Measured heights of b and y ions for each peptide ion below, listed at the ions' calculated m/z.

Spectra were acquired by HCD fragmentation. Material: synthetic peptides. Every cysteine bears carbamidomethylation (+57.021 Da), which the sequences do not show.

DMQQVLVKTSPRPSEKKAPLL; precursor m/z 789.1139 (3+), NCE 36
132.102	0.03 [y(1)]
245.186	0.25 [y(2)]
247.075	0.43 [b(2)]
342.239	1.00 [y(3)]
375.133	0.53 [b(3)]
413.276	0.22 [y(4)]
503.192	0.46 [b(4)]
541.371	0.06 [y(5)]
602.260	0.25 [b(5)]
618.377	0.03 [y(11)^2]
661.893	0.05 [y(12)^2]
712.417	0.22 [y(13)^2]
715.344	0.06 [b(6)]
776.464	0.26 [y(14)^2]
825.999	0.26 [y(15)^2]
882.541	0.21 [y(16)^2]
932.075	0.15 [y(17)^2]
977.033	0.03 [b(17)^2]
996.104	0.07 [y(18)^2]
1012.552	0.10 [b(18)^2]
1235.747	0.05 [y(11)]
1322.779	0.05 [y(12)]
1423.827	0.10 [y(13)]

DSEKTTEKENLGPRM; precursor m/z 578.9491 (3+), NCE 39
150.058	0.02 [y(1)]
202.110	0.01 [y(3)^2]
203.066	0.12 [b(2)]
287.163	0.01 [y(5)^2]
306.159	0.02 [y(2)]
332.109	0.03 [b(3)]
403.212	0.20 [y(3)]
460.234	1.00 [y(4)]
472.753	0.11 [y(8)^2]
524.743	0.06 [b(9)^2]
537.274	0.04 [y(9)^2]
561.251	0.07 [b(5)]
573.318	0.38 [y(5)]
581.765	0.04 [b(10)^2]
587.798	0.08 [y(10)^2]
638.322	0.19 [y(11)^2]
662.299	0.04 [b(6)]
687.361	0.51 [y(6)]
702.369	0.12 [y(12)^2]
766.891	0.03 [y(13)^2]
791.342	0.07 [b(7)]
810.406	0.01 [y(14)^2]
816.403	0.44 [y(7)]
919.437	0.01 [b(8)]
944.498	0.13 [y(8)]
1048.479	0.01 [b(9)]
1073.541	0.07 [y(9)]
1174.589	0.04 [y(10)]
1275.636	0.04 [y(11)]

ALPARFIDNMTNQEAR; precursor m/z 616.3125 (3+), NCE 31
175.119	0.05 [y(1)]
185.128	0.09 [b(2)]
246.156	0.09 [y(2)]
375.199	0.04 [y(3)]
503.257	0.07 [y(4)]
617.300	0.23 [y(5)]
718.348	0.28 [y(6)]
783.378	0.02 [y(13)^2]
831.904	1.00 [y(14)^2]
849.388	0.05 [y(7)]
884.499	0.02 [b(8)]
963.431	0.08 [y(8)]
998.542	0.05 [b(9)]
1078.458	0.02 [y(9)]
1129.582	0.01 [b(10)]

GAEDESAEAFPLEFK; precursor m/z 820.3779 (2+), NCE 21
129.066	0.07 [b(2)]
147.113	0.07 [y(1)]
258.108	0.07 [b(3)]
294.181	0.25 [y(2)]
373.135	0.14 [b(4)]
423.224	0.09 [y(3)]
502.178	0.22 [b(5)]
536.308	0.03 [y(4)]
589.210	0.14 [b(6)]
633.361	1.00 [y(5)]
660.247	0.16 [b(7)]
691.827	0.02 [y(12)^2]
756.349	0.08 [y(13)^2]
780.429	0.50 [y(6)]
789.290	0.15 [b(8)]
791.867	0.02 [y(14)^2]
851.466	0.41 [y(7)]
860.327	0.26 [b(9)]
980.509	0.41 [y(8)]
1007.395	0.36 [b(10)]
1051.546	0.28 [y(9)]
1138.578	0.41 [y(10)]
1217.532	0.04 [b(12)]
1267.620	0.09 [y(11)]
1346.575	0.08 [b(13)]
1382.647	0.11 [y(12)]
1493.643	0.03 [b(14)]

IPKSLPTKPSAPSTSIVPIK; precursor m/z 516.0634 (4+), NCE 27
147.113	0.29 [y(1)]
211.144	0.18 [b(2)]
260.197	0.19 [y(2)]
285.205	0.03 [y(5)^2]
328.721	0.09 [y(6)^2]
339.239	0.08 [b(3)]
357.250	0.95 [y(3)]
379.245	0.08 [y(7)^2]
406.580	0.11 [b(12)^3]
426.271	0.07 [b(4)]
456.318	0.69 [y(4)]
471.287	0.11 [y(9)^2]
539.355	0.26 [b(5)]
560.840	1.00 [b(11)^2]
569.402	0.41 [y(5)]
636.408	0.03 [b(6)]
650.054	0.04 [y(19)^3]
652.882	0.31 [b(13)^2]
656.434	0.73 [y(6)]
703.406	0.12 [b(14)^2]
737.456	0.06 [b(7)]
746.922	0.19 [b(15)^2]
757.482	0.22 [y(7)]
803.464	0.10 [b(16)^2]
844.514	0.17 [y(8)]
865.551	0.07 [b(8)]

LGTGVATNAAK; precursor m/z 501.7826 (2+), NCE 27
147.113	0.21 [y(1)]
171.113	0.25 [b(2)]
218.150	0.06 [y(2)]
272.160	0.16 [b(3)]
329.182	0.11 [b(4)]
416.730	0.22 [y(9)^2]
428.250	0.09 [b(5)]
504.278	0.30 [y(5)]
575.315	1.00 [y(6)]
674.383	0.24 [y(7)]
731.405	0.55 [y(8)]
832.452	0.24 [y(9)]
889.474	0.42 [y(10)]

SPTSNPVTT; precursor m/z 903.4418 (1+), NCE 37
120.066	0.07 [y(1)]
185.092	1.00 [b(2)]
221.113	0.70 [y(2)]
286.140	0.91 [b(3)]
320.182	0.06 [y(3)]
373.172	0.31 [b(4)]
417.234	0.60 [y(4)]
487.215	0.73 [b(5)]
584.267	0.32 [b(6)]
683.336	0.06 [b(7)]

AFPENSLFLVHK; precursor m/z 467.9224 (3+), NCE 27
147.113	0.05 [y(1)]
192.124	0.07 [y(3)^2]
219.113	0.17 [b(2)]
248.666	0.02 [y(4)^2]
284.172	0.15 [y(2)]
322.200	0.03 [y(5)^2]
383.240	0.09 [y(3)]
479.279	0.02 [y(8)^2]
496.324	0.10 [y(4)]
543.801	0.03 [y(9)^2]
592.327	1.00 [y(10)^2]
643.393	0.18 [y(5)]
646.283	0.01 [b(6)]
665.861	0.01 [y(11)^2]
756.477	0.03 [y(6)]
843.509	0.05 [y(7)]
957.552	0.16 [y(8)]
1086.594	0.07 [y(9)]

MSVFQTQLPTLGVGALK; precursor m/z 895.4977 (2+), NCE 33
147.113	0.04 [y(1)]
219.080	0.08 [b(2)]
260.197	0.04 [y(2)]
318.148	0.16 [b(3)]
331.234	0.02 [y(3)]
388.255	0.19 [y(4)]
428.269	0.01 [y(9)^2]
465.217	0.05 [b(4)]
487.324	0.05 [y(5)]
544.345	0.21 [y(6)]
593.275	0.03 [b(5)]
657.429	0.08 [y(7)]
694.323	0.03 [b(6)]
758.477	0.04 [y(8)]
822.381	0.02 [b(7)]
855.530	1.00 [y(9)]
935.466	0.03 [b(8)]
968.614	0.31 [y(10)]
1096.672	0.14 [y(11)]
1197.720	0.32 [y(12)]
1325.779	0.08 [y(13)]
1472.847	0.04 [y(14)]

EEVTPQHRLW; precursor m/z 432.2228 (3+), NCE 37
205.097	0.40 [y(1)]
259.092	0.05 [b(2)]
306.174	0.06 [y(4)^2]
318.181	0.08 [y(2)]
418.730	0.51 [y(6)^2]
469.254	0.11 [y(7)^2]
474.282	0.43 [y(3)]
611.341	1.00 [y(4)]
739.400	0.53 [y(5)]
836.453	0.50 [y(6)]

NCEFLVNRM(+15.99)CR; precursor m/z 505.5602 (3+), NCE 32
175.119	0.09 [y(1)]
275.081	0.15 [b(2)]
319.647	0.02 [y(4)^2]
335.150	0.01 [y(2)]
376.668	0.11 [y(5)^2]
404.123	0.02 [b(3)]
426.202	0.45 [y(6)^2]
482.744	0.42 [y(7)^2]
556.279	1.00 [y(8)^2]
620.800	0.67 [y(9)^2]
700.815	0.20 [y(10)^2]